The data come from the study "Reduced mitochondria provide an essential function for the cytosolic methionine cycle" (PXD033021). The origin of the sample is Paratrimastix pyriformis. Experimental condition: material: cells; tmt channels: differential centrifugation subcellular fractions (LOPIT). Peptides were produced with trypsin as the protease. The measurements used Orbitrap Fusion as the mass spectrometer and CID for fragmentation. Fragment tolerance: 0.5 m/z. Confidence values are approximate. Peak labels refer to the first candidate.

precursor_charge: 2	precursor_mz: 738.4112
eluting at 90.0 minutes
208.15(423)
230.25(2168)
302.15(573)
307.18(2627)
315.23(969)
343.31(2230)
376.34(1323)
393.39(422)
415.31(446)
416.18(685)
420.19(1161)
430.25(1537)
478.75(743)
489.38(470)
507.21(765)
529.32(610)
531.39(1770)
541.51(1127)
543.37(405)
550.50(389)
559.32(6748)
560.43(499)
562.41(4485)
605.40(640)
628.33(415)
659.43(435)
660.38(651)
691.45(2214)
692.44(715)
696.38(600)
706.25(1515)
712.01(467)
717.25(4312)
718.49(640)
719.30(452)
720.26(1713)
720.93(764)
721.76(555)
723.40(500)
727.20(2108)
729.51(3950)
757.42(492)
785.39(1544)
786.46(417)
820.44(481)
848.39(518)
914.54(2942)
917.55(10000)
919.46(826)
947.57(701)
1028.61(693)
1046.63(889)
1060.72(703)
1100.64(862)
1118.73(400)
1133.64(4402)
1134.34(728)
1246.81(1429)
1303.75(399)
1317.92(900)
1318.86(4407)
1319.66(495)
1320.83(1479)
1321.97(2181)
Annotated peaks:
| m/z | ion |
|---|---|
| 376.34 | y1 +K(tmt) |
| 562.41 | y2 +W |
| 691.45 | y3 +E |
| 820.44 | y4 +E |
| 917.55 | y5 +P |
| 1046.63 | y6 +E |
| 1133.64 | y7 +S |
| 343.31 | b1 +(tmt)-I |
| 430.25 | b2 +S |
| 559.32 | b3 +E |
| 785.39 | b5 +PE |
| 914.54 | b6 +E |
| 1100.64 | b7 +W |
| 1028.61 | y6-H2O |
| 541.51 | b3-H2O |
| 315.23 | a1 |
| 531.39 | a3 |
| 757.42 | a5 |
| 729.51 | p-H2O 2+ |
| 560.43 | b3 isotope |
| 692.44 | y3 isotope |
| 786.46 | b5 isotope |
Top hit: (tmt)-ISEPEEWK(tmt) (99%)
Modified residues: a TMT 6/10/11-plex tag on the N-terminus and a TMT 6/10/11-plex tag on K8; Calculated mass: 1474.8073 Da; Precursor error: +0.3 ppm; Explained intensity: 54%; Bonds covered: 7 of 7; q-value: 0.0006; Peptide ends: one end was not made by the enzyme; Order not shown by the fragments: none